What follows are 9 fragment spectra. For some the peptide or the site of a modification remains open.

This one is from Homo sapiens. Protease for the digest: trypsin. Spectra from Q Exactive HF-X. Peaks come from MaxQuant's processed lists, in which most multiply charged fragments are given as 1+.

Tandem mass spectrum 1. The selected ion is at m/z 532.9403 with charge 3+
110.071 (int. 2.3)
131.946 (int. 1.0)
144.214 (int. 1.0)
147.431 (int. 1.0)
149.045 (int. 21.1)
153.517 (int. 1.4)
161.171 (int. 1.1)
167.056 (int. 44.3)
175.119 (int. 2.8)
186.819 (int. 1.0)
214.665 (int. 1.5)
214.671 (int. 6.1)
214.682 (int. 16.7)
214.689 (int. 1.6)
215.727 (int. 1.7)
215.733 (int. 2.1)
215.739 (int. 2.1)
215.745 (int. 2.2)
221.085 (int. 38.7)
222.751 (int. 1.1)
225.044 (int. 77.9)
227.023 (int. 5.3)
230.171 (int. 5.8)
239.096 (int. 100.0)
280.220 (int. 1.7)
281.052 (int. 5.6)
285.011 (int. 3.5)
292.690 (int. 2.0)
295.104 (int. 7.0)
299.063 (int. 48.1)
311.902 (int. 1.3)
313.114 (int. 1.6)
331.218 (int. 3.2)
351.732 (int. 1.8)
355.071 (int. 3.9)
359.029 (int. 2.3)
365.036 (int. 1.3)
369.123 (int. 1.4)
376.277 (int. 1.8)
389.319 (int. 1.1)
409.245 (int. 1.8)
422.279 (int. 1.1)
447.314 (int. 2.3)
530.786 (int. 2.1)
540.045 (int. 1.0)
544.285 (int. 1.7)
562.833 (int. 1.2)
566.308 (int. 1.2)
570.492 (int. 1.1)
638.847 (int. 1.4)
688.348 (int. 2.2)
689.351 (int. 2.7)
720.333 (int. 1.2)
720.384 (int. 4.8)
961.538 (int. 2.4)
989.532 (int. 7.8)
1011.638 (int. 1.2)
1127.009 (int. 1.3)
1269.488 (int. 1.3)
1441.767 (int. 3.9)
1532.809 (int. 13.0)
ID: (tmt)-K(tmt)DDGDAAM(ox)GSR
Posterior probability: 0.90
Next best: none found
Theoretical neutral mass: 1595.7979 Da
Bonds covered: 6 of 10
From protein: Enhancer of mRNA-decapping protein 4 (EDC4, Q6P2E9)
Measured neutral mass: 1595.799 Da
Assigned peaks: {"y1": 175.12, "b2++": 351.73, "b3++": 409.25, "b5": 989.53, "b6++": 530.79, "b7++": 566.31, "y6-CH4SO": 544.29, "a5": 961.54, "cleaved tag": 230.17}

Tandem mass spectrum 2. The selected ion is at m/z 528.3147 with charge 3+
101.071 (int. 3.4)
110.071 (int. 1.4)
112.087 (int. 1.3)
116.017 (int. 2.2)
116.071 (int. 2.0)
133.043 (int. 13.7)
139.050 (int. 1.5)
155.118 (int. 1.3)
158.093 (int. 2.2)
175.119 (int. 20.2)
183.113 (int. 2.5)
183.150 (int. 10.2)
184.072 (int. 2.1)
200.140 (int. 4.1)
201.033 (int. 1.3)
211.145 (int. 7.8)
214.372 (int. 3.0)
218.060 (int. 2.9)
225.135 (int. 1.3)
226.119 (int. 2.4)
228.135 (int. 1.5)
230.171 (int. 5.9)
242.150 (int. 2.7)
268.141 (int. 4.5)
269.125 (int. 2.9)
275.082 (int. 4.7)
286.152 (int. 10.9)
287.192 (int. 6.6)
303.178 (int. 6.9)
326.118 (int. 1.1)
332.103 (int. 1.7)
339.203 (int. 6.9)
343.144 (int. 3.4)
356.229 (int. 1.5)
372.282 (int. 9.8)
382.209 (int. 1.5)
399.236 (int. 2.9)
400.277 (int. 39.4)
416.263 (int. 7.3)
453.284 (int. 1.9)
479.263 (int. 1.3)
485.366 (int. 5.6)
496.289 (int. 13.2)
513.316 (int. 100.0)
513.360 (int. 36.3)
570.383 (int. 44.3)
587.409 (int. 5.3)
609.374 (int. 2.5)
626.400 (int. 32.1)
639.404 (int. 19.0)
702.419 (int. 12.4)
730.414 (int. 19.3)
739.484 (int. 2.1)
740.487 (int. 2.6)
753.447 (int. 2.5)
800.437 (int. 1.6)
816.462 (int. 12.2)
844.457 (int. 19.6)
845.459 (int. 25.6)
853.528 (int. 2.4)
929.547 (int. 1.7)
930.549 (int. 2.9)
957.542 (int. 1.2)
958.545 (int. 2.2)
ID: (tmt)-GLLGC(cam)NIIPLQR
Posterior probability: 0.99
Next best: none found
Theoretical neutral mass: 1581.9228 Da
Bonds covered: 11 of 11
From protein: 26S proteasome non-ATPase regulatory subunit 9 (PSMD9, O00233)
Measured neutral mass: 1581.922 Da
Assigned peaks: {"y1": 175.12, "y2": 303.18, "y3": 416.26, "y4": 513.32, "y5": 626.40, "y6": 739.48, "y7": 853.53, "b1": 287.19, "b2": 400.28, "b3": 513.36, "b4": 570.38, "b5": 730.41, "b6": 844.46, "b7": 957.54, "y1-NH3": 158.09, "y2-NH3": 286.15, "y3-NH3": 399.24, "y4-NH3": 496.29, "y5-NH3": 609.37, "a2": 372.28, "a3": 485.37, "a5": 702.42, "a6": 816.46, "a7": 929.55, "int IP-CO": 183.15, "int NI-CO": 200.14, "int IP": 211.15, "int GC(cam)": 218.06, "int NI": 228.14, "int LQ": 242.15, "int C(cam)N": 275.08, "int GC(cam)N": 332.10, "int PLQ": 339.20, "immonium Q": 101.07, "immonium R-NH3": 112.09, "immonium C(cam)": 133.04, "cleaved tag": 230.17}

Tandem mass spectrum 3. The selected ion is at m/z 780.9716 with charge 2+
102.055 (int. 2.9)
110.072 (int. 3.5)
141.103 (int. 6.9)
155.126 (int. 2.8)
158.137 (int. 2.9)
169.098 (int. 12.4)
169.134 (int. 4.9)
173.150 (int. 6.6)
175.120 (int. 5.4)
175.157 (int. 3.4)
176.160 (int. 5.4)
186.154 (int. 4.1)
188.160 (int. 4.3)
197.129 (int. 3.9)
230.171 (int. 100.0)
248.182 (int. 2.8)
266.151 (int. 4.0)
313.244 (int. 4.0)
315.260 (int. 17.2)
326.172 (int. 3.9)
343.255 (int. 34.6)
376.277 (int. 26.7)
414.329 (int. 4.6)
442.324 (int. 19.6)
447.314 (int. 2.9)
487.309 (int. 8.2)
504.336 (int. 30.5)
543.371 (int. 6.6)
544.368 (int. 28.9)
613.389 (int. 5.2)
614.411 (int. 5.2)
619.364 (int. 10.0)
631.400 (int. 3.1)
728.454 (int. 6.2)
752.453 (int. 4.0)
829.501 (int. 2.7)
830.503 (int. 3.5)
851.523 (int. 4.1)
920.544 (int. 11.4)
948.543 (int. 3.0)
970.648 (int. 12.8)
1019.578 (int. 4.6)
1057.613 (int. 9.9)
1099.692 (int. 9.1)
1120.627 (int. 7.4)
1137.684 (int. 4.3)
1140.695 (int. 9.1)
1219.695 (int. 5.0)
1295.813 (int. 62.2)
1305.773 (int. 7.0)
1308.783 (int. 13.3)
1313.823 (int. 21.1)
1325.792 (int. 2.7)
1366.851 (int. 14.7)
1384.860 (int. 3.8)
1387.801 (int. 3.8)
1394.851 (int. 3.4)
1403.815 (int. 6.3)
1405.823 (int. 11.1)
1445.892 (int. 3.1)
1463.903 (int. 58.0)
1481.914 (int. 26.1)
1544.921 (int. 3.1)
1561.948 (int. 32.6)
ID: (tmt)-LVTANTIDQK(tmt)
Posterior probability: 0.99
Next best: none found
Theoretical neutral mass: 1559.9289 Da
Bonds covered: 9 of 9
From protein: Lymphoid-specific helicase (HELLS, Q9NRZ9)
Measured neutral mass: 1559.929 Da
Assigned peaks: {"y1": 376.28, "y2": 504.34, "y3": 619.36, "b1": 343.26, "b2": 442.32, "b3": 543.37, "b4": 614.41, "b5": 728.45, "b6": 829.50, "b8": 1057.61, "y2-NH3": 487.31, "a1": 315.26, "a2": 414.33, "cleaved tag": 230.17}

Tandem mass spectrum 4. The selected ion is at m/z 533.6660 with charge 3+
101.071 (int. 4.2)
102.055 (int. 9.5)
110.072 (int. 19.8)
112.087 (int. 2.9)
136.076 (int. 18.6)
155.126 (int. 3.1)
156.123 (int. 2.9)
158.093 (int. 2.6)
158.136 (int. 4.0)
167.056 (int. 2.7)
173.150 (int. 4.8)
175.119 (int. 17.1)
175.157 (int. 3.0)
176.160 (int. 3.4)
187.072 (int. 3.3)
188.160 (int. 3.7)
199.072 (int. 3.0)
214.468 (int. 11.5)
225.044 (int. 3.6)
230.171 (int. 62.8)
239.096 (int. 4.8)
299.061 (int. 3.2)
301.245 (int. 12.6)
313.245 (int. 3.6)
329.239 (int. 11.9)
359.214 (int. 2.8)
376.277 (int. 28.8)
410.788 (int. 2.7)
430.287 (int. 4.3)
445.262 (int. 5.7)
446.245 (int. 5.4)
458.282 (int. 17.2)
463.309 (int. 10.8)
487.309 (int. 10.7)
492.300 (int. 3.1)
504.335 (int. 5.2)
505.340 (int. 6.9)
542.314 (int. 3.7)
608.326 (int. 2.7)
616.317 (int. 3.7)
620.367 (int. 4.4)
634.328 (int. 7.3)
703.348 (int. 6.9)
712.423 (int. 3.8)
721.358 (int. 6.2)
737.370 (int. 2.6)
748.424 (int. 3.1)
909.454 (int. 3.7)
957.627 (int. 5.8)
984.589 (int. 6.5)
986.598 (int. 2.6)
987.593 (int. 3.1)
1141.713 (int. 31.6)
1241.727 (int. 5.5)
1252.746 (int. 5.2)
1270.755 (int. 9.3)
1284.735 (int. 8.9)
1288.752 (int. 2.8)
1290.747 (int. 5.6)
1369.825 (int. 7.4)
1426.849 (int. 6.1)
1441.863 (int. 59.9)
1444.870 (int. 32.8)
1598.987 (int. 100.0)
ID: (tmt)-VEPSHK(tmt)SK(tmt)
Posterior probability: 0.99
Next best: none found
Theoretical neutral mass: 1597.9760 Da
Bonds covered: 6 of 7
Measured neutral mass: 1597.976 Da
Assigned peaks: {"y1": 376.28, "y2": 463.31, "y3++": 410.79, "y4": 957.63, "y6": 1141.71, "y7": 1270.76, "b1": 329.24, "b2": 458.28, "y7-H2O": 1252.75, "a1": 301.25, "a2": 430.29, "prec": 1598.99, "immonium E": 102.06, "immonium H": 110.07, "cleaved tag": 230.17}

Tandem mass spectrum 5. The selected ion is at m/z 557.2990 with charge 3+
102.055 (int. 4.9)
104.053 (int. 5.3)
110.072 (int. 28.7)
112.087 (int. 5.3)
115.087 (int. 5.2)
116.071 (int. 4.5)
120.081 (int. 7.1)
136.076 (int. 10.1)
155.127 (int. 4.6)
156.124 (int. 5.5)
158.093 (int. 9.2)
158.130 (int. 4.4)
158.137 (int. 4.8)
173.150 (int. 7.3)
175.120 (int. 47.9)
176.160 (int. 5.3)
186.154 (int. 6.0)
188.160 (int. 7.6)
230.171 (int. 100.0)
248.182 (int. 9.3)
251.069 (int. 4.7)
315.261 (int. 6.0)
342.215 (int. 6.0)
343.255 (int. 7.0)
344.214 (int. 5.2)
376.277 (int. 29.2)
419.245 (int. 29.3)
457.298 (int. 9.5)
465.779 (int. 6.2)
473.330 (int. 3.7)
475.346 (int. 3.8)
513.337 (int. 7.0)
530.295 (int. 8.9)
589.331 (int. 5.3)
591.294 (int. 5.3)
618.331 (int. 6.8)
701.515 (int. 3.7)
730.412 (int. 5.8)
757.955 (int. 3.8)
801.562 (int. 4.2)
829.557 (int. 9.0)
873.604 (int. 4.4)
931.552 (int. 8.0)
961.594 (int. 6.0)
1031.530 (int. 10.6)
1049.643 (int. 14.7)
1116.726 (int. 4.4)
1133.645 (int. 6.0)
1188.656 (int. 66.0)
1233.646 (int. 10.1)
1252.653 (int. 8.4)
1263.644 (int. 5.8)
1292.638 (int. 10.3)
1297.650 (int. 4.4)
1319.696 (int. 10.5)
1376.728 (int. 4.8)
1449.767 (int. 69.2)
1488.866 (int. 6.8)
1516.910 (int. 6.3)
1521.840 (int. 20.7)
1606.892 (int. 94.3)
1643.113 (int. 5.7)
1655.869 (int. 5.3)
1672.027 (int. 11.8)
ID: (tmt)-LK(tmt)EC(cam)M(ox)DMLR
Posterior probability: 0.90
Next best: none found
Theoretical neutral mass: 1668.8767 Da
Bonds covered: 4 of 8
From protein: Glutaminase kidney isoform, mitochondrial (GLS, O94925)
Measured neutral mass: 1668.875 Da
Assigned peaks: {"y1": 175.12, "y3": 419.25, "b1": 343.26, "b3": 829.56, "y1-NH3": 158.09, "y8-CH4SO": 1263.64, "b6-H2O": 1233.65, "a1": 315.26, "a3": 801.56, "immonium E": 102.06, "immonium M": 104.05, "immonium R-NH3": 112.09, "cleaved tag": 230.17}

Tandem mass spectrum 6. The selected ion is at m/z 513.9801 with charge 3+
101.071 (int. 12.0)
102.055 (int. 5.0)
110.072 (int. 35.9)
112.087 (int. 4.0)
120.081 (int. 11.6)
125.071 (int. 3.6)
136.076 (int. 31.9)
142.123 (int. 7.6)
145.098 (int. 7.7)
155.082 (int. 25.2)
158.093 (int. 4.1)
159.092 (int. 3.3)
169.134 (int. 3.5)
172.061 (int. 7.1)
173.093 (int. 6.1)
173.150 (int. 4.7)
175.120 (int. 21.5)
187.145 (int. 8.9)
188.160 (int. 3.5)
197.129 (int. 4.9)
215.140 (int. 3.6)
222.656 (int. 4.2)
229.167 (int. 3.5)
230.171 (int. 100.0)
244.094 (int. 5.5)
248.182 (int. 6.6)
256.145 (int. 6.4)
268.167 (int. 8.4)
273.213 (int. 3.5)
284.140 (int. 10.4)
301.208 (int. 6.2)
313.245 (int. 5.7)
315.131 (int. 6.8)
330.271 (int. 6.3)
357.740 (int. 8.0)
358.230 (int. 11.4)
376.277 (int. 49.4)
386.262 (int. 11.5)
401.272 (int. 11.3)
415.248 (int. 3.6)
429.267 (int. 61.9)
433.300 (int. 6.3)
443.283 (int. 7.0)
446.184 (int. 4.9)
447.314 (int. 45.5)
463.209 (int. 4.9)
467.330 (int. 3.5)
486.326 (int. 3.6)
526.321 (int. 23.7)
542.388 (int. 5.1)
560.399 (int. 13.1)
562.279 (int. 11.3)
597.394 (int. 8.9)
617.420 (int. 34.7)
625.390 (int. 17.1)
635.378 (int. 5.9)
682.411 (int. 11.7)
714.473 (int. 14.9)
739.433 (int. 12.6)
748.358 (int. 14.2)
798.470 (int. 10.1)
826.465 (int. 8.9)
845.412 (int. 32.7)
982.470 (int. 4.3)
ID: (tmt)-AGAPVGGSPGLAK(tmt)
Posterior probability: 0.99
Next best: none found
Theoretical neutral mass: 1538.9186 Da
Bonds covered: 12 of 12
From protein: Helicase SRCAP (SRCAP, Q6ZRS2)
Measured neutral mass: 1538.918 Da
Assigned peaks: {"y1": 376.28, "y2": 447.31, "y3": 560.40, "y4": 617.42, "y5": 714.47, "y5++": 357.74, "b1": 301.21, "b2": 358.23, "b3": 429.27, "b4": 526.32, "b5": 625.39, "b6": 682.41, "b7": 739.43, "b8": 826.47, "y3-H2O": 542.39, "a1": 273.21, "a3": 401.27, "a5": 597.39, "a8": 798.47, "int APV": 268.17, "cleaved tag": 230.17}

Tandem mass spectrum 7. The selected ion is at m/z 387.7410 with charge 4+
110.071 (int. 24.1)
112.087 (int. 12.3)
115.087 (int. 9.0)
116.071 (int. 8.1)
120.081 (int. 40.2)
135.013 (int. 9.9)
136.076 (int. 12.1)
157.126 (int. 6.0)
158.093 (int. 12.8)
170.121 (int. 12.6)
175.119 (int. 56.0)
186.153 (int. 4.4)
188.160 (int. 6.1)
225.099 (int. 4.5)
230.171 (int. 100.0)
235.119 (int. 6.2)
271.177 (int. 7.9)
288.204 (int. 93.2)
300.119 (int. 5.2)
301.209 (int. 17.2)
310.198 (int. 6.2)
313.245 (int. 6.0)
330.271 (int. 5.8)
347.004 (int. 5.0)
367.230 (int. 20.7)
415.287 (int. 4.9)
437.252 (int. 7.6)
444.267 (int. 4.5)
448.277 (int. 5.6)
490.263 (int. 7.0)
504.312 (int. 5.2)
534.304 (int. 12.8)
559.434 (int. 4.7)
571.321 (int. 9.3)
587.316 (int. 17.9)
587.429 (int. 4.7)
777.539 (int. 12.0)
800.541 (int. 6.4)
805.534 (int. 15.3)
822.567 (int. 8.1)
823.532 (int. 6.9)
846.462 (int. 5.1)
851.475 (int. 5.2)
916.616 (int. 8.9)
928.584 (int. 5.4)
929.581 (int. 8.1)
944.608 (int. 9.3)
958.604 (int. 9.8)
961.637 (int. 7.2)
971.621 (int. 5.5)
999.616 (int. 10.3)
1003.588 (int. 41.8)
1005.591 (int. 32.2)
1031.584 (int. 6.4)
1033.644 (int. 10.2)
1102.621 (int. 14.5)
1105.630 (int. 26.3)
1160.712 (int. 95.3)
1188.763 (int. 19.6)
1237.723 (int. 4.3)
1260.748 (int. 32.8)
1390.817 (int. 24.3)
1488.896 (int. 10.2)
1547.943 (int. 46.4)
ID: (tmt)-AFK(tmt)RPSDLR
Posterior probability: 0.99
Next best: none found
Theoretical neutral mass: 1546.9349 Da
Bonds covered: 7 of 8
From protein: Zinc finger protein 319 (ZNF319, Q9P2F9)
Measured neutral mass: 1546.935 Da
Assigned peaks: {"y1": 175.12, "y2": 288.20, "y4": 490.26, "y5": 587.32, "b1": 301.21, "b2": 448.28, "b3": 805.53, "b4": 961.64, "b7": 1260.75, "y1-NH3": 158.09, "y2-NH3": 271.18, "b4-NH3": 944.61, "a3": 777.54, "prec": 1547.94, "int PSD": 300.12, "immonium R-NH3": 112.09, "immonium F": 120.08, "cleaved tag": 230.17}

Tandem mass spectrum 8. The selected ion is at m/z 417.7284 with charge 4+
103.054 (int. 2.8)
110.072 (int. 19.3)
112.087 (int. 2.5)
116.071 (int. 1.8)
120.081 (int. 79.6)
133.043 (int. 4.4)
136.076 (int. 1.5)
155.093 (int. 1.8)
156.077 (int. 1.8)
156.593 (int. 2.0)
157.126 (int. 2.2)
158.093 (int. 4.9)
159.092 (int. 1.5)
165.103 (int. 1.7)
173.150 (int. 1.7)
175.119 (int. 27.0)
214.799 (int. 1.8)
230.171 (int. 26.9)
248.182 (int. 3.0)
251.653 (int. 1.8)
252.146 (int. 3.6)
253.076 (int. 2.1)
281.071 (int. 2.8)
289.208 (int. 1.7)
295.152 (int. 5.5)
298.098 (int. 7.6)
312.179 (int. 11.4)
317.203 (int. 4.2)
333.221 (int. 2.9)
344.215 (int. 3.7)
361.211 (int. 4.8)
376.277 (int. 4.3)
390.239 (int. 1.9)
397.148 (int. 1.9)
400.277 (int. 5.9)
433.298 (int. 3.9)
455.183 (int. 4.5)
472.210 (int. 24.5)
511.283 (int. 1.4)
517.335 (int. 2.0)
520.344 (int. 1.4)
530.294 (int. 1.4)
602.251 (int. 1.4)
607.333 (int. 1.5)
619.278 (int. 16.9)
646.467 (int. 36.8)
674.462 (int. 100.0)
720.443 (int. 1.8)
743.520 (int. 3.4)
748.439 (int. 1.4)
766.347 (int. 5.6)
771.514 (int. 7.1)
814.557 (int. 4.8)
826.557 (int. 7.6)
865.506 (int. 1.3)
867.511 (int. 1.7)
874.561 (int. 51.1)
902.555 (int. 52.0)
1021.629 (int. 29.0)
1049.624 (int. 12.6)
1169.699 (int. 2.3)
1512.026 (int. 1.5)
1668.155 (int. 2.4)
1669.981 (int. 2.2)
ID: (tmt)-SK(tmt)PMFFC(cam)HR
Posterior probability: 0.99
Next best: none found
Theoretical neutral mass: 1666.8842 Da
Bonds covered: 8 of 8
From protein: AN1-type zinc finger protein 1 (ZFAND1, Q8TCF1)
Measured neutral mass: 1666.884 Da
Assigned peaks: {"y1": 175.12, "y2": 312.18, "y2++": 156.59, "y3": 472.21, "y4": 619.28, "y5": 766.35, "b1": 317.20, "b2": 674.46, "b3": 771.51, "b4": 902.56, "b5": 1049.62, "y1-NH3": 158.09, "y2-NH3": 295.15, "y3-NH3": 455.18, "y4-NH3": 602.25, "a1": 289.21, "a2": 646.47, "a3": 743.52, "a4": 874.56, "a5": 1021.63, "int C(cam)H": 298.10, "immonium H": 110.07, "immonium R-NH3": 112.09, "immonium F": 120.08, "immonium C(cam)": 133.04, "cleaved tag": 230.17}

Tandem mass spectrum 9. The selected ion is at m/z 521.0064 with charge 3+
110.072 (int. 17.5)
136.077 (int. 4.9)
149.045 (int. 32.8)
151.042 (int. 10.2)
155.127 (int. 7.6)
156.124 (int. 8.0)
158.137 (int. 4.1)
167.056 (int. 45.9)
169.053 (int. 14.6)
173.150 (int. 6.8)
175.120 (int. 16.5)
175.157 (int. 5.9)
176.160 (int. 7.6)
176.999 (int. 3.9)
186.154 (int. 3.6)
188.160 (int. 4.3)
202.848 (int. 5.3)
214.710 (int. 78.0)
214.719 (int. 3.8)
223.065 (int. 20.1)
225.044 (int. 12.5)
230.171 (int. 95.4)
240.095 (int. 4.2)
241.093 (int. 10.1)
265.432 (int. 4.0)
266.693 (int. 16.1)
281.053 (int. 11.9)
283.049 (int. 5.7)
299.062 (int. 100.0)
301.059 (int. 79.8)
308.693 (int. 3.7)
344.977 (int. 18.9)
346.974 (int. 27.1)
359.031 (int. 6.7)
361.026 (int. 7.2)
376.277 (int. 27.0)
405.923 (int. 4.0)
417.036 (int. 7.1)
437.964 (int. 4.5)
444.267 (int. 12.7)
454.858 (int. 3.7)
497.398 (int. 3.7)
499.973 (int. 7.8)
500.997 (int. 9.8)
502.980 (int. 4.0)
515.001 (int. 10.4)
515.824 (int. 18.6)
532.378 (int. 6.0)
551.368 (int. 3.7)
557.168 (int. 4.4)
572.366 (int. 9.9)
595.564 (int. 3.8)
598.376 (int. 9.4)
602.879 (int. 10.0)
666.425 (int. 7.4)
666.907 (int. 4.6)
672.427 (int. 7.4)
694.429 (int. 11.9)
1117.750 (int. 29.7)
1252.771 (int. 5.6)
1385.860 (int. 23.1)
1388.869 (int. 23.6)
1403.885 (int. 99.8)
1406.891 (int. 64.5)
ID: (tmt)-VDIK(tmt)DRK(tmt)
Posterior probability: 0.75
Next best: something unlisted [0.25]
Measured neutral mass: 1559.997 Da
Assigned peaks: {"y1": 376.28, "y2": 532.38, "y2++": 266.69, "y5": 1117.75, "b2": 444.27, "prec-H2O+++": 515.00, "cleaved tag": 230.17}